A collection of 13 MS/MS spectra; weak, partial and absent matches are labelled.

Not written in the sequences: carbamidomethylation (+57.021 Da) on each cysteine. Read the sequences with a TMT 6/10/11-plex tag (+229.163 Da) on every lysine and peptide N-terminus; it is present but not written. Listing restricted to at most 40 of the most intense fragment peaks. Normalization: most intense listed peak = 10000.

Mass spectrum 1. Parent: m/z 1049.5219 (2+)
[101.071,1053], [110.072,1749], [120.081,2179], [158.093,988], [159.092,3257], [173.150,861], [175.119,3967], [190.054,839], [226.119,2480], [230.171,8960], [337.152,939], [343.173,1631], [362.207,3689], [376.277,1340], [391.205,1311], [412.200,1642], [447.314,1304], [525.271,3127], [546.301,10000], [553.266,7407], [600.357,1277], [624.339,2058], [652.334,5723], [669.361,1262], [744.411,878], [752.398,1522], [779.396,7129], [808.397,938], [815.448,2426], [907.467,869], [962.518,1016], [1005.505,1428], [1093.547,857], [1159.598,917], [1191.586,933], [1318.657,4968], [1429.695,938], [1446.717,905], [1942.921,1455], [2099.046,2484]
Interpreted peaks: 175.119 -> y1, 546.301 -> y5, 808.397 -> y7, 907.467 -> y8, 1093.547 -> y9, 1318.657 -> y11, 1446.717 -> y12, 553.266 -> b2, 652.334 -> b3, 1005.505 -> b6, 1191.586 -> b7, 158.093 -> y1-NH3, 343.173 -> y3-NH3, 1429.695 -> y12-NH3, 362.207 -> a1, 525.271 -> a2, 624.339 -> a3, 226.119 -> internal QP, 412.200 -> internal PQW, 101.071 -> immonium Q, 120.081 -> immonium F, 159.092 -> immonium W, 230.171 -> cleaved tag
Proposed peptide: CYVQPQWVFDSVNAR
Estimated confidence: 99%
From protein: Pescadillo homolog (PES1, O00541)
Species: Homo sapiens

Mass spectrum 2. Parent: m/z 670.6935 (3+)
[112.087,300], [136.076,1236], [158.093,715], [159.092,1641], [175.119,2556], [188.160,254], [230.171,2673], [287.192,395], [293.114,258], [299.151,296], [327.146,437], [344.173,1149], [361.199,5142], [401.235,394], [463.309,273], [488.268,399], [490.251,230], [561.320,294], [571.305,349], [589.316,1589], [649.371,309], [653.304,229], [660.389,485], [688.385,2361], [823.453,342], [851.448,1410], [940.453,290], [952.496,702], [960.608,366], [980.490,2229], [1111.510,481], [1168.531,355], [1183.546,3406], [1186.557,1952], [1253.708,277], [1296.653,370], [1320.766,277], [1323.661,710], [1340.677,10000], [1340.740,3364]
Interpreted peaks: 175.119 -> y1, 660.389 -> b7^2, 158.093 -> y1-NH3, 112.087 -> immonium R-NH3, 136.076 -> immonium Y, 230.171 -> cleaved tag
Proposed peptide: KQLCPYAAVGECR
Estimated confidence: 60%
Next best: MTNAKNRTENSER with an M+1 precursor, probability 10%
Another sequence also explains some of the peaks.

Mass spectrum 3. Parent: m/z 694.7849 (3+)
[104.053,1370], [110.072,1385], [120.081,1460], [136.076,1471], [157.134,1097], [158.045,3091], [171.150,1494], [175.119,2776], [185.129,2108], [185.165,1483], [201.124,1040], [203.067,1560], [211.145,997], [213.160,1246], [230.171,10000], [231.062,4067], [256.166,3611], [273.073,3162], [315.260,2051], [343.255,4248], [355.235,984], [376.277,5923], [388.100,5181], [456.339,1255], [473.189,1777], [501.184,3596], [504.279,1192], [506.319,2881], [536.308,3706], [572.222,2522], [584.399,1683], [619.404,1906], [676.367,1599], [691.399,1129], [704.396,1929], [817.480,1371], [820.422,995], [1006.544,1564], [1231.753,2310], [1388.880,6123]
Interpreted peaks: 376.277 -> y1, 343.255 -> b1, 315.260 -> a1, 230.171 -> cleaved tag
Proposed peptide: LAIRIPLLIGGATTSK
Estimated confidence: 60%

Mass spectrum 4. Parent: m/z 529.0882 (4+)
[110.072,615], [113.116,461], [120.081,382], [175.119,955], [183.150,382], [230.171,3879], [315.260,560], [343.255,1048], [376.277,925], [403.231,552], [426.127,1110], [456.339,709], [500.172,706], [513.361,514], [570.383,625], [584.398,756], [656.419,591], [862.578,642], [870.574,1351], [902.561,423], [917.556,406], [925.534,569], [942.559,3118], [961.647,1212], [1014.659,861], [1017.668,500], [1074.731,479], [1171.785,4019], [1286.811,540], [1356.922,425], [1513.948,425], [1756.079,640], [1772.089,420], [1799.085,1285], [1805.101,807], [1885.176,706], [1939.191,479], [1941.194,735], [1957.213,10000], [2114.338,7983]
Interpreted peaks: 376.277 -> y1, 862.578 -> y3, 961.647 -> y4, 1074.731 -> y5, 1171.785 -> y6, 1286.811 -> y7, 343.255 -> b1, 456.339 -> b2, 570.383 -> b3, 942.559 -> b6, 925.534 -> b6-NH3, 315.260 -> a1, 230.171 -> cleaved tag
Proposed peptide: ILNTRDPIVKEK
Estimated confidence: 99%
From protein: Armadillo repeat-containing X-linked protein 3 (ARMCX3, Q9UH62)
Species: Homo sapiens

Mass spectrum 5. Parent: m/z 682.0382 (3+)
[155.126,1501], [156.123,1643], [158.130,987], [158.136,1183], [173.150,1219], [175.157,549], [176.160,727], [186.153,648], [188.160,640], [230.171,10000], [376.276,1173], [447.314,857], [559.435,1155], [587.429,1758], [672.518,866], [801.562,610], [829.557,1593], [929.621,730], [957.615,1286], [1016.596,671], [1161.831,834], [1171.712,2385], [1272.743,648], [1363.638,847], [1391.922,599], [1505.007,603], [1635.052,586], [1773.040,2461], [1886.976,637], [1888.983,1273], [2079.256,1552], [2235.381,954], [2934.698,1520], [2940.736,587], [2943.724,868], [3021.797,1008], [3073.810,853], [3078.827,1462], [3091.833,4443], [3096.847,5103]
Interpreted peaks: 376.276 -> y1, 1272.743 -> y7, 230.171 -> cleaved tag
Proposed peptide: SGPEGDSKMSFSK
Estimated confidence: 60%

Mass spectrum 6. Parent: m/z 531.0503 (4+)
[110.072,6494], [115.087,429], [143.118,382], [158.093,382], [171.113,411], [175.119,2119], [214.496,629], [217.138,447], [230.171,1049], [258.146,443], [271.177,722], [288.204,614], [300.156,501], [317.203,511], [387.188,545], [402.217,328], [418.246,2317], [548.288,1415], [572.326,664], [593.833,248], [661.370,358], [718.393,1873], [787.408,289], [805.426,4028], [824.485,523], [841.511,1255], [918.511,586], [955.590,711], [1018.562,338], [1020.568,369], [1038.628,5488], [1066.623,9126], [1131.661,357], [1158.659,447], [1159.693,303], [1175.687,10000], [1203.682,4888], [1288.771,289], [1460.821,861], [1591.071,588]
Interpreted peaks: 175.119 -> y1, 288.204 -> y2, 548.288 -> y4, 661.370 -> y5, 718.393 -> y6, 805.426 -> y7, 918.511 -> y8, 317.203 -> b1, 572.326 -> b4, 841.511 -> b6, 1066.623 -> b8, 1203.682 -> b9, 1460.821 -> b12, 158.093 -> y1-NH3, 271.177 -> y2-NH3, 402.217 -> y3-NH3, 787.408 -> y7-H2O, 824.485 -> b6-NH3, 593.833 -> b9-NH3^2, 1038.628 -> a8, 1175.687 -> a9, 143.118 -> internal GL-CO, 171.113 -> internal GL, 258.146 -> internal LSG, 300.156 -> internal GLE, 387.188 -> internal SGLE, 110.072 -> immonium H, 230.171 -> cleaved tag
Proposed peptide: STPGLRPQHLSGLEMIR
Estimated confidence: 99%
From protein: RNA 3'-terminal phosphate cyclase (RTCA, O00442)
Species: Homo sapiens

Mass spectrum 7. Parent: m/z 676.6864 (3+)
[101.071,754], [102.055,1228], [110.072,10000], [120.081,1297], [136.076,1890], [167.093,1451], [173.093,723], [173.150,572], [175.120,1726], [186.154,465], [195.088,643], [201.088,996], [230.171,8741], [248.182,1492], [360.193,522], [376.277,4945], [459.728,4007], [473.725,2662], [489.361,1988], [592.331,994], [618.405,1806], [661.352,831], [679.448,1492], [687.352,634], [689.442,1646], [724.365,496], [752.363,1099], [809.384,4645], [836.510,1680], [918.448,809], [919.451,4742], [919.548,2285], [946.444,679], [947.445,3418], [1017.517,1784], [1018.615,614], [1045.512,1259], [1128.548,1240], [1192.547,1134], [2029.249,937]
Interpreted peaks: 376.277 -> y1, 489.361 -> y2, 618.405 -> y3, 689.442 -> y4, 836.510 -> y5, 592.331 -> b3, 752.363 -> b4, 809.384 -> b5, 946.444 -> b6, 473.725 -> b6^2, 1045.512 -> b7, 1192.547 -> b8, 919.548 -> y6-CH4SO, 1018.615 -> y7-CH4SO, 1128.548 -> b8-CH4SO, 724.365 -> a4, 918.448 -> a6, 1017.517 -> a7, 167.093 -> internal GH-CO, 173.093 -> internal AE-CO, 195.088 -> internal GH, 201.088 -> internal AE, 101.071 -> immonium Q, 102.055 -> immonium E, 110.072 -> immonium H, 120.081 -> immonium F, 230.171 -> cleaved tag
Proposed peptide: FSQCGHVM[Oxidation]FAEIK
Estimated confidence: 99%
From protein: Myelin expression factor 2 (MYEF2, Q9P2K5)
Species: Homo sapiens

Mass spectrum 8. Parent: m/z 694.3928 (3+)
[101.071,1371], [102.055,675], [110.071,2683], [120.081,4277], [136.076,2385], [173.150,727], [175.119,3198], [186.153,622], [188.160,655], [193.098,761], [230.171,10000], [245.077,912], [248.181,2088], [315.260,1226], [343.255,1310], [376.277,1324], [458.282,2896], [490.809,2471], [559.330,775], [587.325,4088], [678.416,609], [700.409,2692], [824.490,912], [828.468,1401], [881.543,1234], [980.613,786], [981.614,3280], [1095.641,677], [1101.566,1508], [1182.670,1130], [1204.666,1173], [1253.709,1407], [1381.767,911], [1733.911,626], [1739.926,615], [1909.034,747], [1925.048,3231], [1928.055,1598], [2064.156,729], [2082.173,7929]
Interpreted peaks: 175.119 -> y1, 881.543 -> y5, 980.613 -> y6, 490.809 -> y6^2, 1095.641 -> y7, 1182.670 -> y8, 1253.709 -> y9, 1381.767 -> y10, 343.255 -> b1, 458.282 -> b2, 587.325 -> b3, 700.409 -> b4, 828.468 -> b5, 1101.566 -> b8, 678.416 -> y3-NH3, 315.260 -> a1, 559.330 -> a3, 101.071 -> immonium Q, 102.055 -> immonium E, 136.076 -> immonium Y, 230.171 -> cleaved tag
Proposed peptide: LDELQASDVSVKYR
Estimated confidence: 99%
From protein: Nucleoprotein TPR (TPR, P12270)
Species: Homo sapiens

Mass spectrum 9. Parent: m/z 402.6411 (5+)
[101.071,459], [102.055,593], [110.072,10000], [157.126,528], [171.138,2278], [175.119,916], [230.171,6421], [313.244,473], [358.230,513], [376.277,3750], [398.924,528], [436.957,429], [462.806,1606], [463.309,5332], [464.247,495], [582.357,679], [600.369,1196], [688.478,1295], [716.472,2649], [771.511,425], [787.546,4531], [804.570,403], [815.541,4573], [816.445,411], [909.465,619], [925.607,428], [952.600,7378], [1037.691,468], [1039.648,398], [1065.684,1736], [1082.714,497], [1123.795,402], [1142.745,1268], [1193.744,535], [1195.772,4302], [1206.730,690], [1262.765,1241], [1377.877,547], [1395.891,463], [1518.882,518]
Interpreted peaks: 376.277 -> y1, 463.309 -> y2, 600.369 -> y3, 816.445 -> y5, 716.472 -> b2, 815.541 -> b3, 952.600 -> b4, 1065.684 -> b5, 1193.744 -> b6, 582.357 -> y3-H2O, 1262.765 -> b7-H2O, 688.478 -> a2, 787.546 -> a3, 1037.691 -> a5, 101.071 -> immonium Q, 102.055 -> immonium E, 110.072 -> immonium H, 230.171 -> cleaved tag
Proposed peptide: EKVHLQSEHSK
Estimated confidence: 99%
From protein: Gamma-taxilin (TXLNG, Q9NUQ3)
Species: Homo sapiens

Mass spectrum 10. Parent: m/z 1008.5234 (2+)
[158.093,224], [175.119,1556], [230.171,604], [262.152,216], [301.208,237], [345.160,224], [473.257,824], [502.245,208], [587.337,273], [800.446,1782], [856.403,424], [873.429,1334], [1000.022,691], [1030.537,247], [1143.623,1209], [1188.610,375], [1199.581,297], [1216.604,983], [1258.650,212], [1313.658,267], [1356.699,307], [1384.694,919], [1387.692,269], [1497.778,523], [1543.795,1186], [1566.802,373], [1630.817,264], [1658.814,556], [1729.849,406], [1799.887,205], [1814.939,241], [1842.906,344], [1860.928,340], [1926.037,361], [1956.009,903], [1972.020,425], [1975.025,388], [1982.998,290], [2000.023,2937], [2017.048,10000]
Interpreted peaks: 175.119 -> y1, 800.446 -> y7, 1030.537 -> y9, 1143.623 -> y10, 1258.650 -> y11, 1387.692 -> y12, 1543.795 -> y13, 1658.814 -> y14, 301.208 -> b1, 473.257 -> b3, 873.429 -> b6, 1216.604 -> b9, 1313.658 -> b10, 1384.694 -> b11, 1497.778 -> b12, 158.093 -> y1-NH3, 502.245 -> y4-NH3, 856.403 -> b6-NH3, 1199.581 -> b9-NH3, 1188.610 -> a9, 1356.699 -> a11, 345.160 -> internal AIC, 230.171 -> cleaved tag
Proposed peptide: AGDREDITEPAICALR
Estimated confidence: 99%
From protein: Catenin beta-1 (CTNNB1, P35222)
Species: Homo sapiens

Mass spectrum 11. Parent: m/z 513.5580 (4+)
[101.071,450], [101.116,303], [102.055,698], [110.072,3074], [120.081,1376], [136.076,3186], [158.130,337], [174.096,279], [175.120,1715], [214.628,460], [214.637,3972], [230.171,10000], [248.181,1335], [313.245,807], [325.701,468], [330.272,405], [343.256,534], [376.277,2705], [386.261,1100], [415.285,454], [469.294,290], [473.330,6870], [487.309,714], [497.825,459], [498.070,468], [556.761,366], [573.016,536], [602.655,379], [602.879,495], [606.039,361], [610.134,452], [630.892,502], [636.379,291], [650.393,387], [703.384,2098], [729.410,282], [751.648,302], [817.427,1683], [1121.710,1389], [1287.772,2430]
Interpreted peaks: 376.277 -> y1, 473.330 -> y2, 1121.710 -> y5, 343.256 -> b1, 487.309 -> b3, 703.384 -> b5, 817.427 -> b6, 1287.772 -> b8, 469.294 -> b3-H2O, 101.071 -> immonium Q, 136.076 -> immonium Y, 230.171 -> cleaved tag
Proposed peptide: IGSTDNIKYQPK
Estimated confidence: 99%
From protein: Microtubule-associated protein 2 (MAP2, P11137)
Species: Homo sapiens

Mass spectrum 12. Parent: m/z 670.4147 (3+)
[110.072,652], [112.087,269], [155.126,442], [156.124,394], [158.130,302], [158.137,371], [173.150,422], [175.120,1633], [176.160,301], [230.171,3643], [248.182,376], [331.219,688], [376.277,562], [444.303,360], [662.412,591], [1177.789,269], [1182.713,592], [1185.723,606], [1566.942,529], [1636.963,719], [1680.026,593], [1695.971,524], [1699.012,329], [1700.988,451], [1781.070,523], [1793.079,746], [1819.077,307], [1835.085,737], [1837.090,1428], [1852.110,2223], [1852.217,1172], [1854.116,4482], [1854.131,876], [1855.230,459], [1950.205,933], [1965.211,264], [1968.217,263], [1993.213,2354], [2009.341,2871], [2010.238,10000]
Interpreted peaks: 175.120 -> y1, 331.219 -> b1, 444.303 -> b2, 1835.085 -> b11, 112.087 -> immonium R-NH3, 230.171 -> cleaved tag
Proposed peptide: TIGKGFQGVMKR
Estimated confidence: 90%
From protein: Large ribosomal subunit protein uL3m (MRPL3, P09001)
Species: Homo sapiens

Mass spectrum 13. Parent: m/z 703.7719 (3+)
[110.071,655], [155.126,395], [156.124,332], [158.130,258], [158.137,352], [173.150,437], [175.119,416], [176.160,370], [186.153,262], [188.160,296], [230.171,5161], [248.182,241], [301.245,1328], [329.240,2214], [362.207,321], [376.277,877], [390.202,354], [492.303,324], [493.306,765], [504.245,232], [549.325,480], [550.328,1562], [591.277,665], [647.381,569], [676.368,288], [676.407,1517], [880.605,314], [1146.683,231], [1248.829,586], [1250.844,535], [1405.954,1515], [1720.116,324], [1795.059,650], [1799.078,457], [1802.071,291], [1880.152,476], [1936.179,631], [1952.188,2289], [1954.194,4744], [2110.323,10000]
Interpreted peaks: 376.277 -> y1, 880.605 -> y3, 1405.954 -> y6, 1720.116 -> y9, 390.202 -> b1, 504.245 -> b2, 591.277 -> b3, 362.207 -> a1, 230.171 -> cleaved tag
Proposed peptide: CNSLPAKFKK
Estimated confidence: 90%
From protein: Vacuolar protein sorting-associated protein 29 (VPS29, Q9UBQ0)
Species: Homo sapiens

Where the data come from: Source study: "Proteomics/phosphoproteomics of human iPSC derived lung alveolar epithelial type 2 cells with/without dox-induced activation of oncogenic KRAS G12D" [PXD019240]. The material is from Homo sapiens. Protease used: trypsin. The measurements were made on Q Exactive HF-X. The software merged each recognised isotope cluster into one peak at charge 1.